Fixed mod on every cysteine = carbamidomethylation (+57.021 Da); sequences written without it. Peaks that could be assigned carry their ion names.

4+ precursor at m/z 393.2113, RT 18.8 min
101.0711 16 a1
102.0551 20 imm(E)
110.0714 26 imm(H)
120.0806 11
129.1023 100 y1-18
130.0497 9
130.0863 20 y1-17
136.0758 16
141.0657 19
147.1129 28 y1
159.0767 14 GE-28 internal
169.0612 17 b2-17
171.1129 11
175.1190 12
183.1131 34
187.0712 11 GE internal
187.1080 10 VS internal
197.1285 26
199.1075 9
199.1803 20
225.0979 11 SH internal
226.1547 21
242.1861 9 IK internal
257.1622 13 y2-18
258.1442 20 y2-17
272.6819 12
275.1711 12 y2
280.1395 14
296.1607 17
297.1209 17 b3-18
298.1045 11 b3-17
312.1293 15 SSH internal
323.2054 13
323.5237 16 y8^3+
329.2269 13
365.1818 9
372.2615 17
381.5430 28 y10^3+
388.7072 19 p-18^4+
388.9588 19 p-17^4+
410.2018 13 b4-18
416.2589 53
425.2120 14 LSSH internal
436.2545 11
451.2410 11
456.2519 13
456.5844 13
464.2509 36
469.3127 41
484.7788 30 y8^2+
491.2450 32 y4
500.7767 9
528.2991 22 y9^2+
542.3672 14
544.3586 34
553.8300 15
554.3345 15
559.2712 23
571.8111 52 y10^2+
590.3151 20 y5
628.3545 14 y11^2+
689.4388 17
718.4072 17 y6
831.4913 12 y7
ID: QGELSSHIKVSEQK
Posterior probability: 99%
Molecular formula: C66H112N20O24; Calculated mass: 1568.8158 Da; Precursor error: +0.2 ppm; Cleavages seen: 10 of 13; Order not shown by the fragments: Q1-E3, S11-E12

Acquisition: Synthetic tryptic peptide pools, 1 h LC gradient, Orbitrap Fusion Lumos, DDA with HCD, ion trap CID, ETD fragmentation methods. Precursor fragmentation: HCD. The peptides are synthetic standards.